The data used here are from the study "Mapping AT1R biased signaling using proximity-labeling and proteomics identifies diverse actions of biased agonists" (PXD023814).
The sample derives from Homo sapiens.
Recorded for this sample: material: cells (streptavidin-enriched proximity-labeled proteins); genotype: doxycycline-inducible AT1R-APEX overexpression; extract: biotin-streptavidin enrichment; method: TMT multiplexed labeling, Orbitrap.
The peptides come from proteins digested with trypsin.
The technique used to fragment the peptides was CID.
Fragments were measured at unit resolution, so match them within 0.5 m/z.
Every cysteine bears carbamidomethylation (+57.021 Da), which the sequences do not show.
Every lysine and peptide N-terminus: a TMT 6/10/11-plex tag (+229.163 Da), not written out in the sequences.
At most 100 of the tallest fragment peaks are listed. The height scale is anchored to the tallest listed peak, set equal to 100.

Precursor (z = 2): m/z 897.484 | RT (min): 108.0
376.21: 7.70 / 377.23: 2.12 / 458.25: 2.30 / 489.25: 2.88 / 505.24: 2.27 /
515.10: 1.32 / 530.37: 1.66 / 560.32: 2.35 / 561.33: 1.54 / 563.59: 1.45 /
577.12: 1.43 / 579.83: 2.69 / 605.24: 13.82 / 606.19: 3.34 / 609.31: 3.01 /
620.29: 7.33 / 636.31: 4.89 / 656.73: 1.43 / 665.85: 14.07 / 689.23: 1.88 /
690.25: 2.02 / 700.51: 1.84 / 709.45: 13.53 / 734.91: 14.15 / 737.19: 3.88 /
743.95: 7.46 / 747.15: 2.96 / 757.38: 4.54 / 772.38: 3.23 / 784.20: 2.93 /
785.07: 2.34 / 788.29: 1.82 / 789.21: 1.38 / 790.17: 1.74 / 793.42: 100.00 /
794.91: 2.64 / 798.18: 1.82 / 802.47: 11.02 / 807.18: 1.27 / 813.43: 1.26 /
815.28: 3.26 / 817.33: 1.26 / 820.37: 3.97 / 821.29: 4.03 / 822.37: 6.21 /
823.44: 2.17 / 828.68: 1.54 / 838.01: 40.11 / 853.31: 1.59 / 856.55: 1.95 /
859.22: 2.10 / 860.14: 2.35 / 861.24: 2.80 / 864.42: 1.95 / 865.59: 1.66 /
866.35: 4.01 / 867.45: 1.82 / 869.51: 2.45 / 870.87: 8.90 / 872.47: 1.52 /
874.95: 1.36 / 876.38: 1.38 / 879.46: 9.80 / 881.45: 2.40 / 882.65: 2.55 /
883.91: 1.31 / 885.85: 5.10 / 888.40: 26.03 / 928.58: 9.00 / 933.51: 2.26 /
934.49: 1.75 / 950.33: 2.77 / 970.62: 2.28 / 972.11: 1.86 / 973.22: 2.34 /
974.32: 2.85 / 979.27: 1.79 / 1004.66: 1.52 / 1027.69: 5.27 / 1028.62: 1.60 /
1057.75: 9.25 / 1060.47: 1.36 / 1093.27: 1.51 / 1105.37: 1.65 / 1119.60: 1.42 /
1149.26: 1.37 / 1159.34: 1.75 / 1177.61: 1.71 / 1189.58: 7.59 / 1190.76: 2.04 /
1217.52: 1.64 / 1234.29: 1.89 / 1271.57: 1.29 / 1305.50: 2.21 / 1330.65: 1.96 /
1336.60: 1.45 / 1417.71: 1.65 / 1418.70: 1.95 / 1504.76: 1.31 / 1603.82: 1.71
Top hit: DLFPLLECLSSVAT (very likely)
Modified residues: only the fixed ones | Bonds covered: 5 of 13 | Order not fixed by the main ion series: D1-L2, P4-L5, C8-T14
What each peak is: 458.25 (b2+), 605.24 (b3+), 606.19 (b3+ isotope), 737.19 (y7+), 815.28 (b5+), 866.35 (y8+), 867.45 (y8+ isotope), 888.40 (parent-H2O++), 928.58 (b6+), 1057.75 (b7+)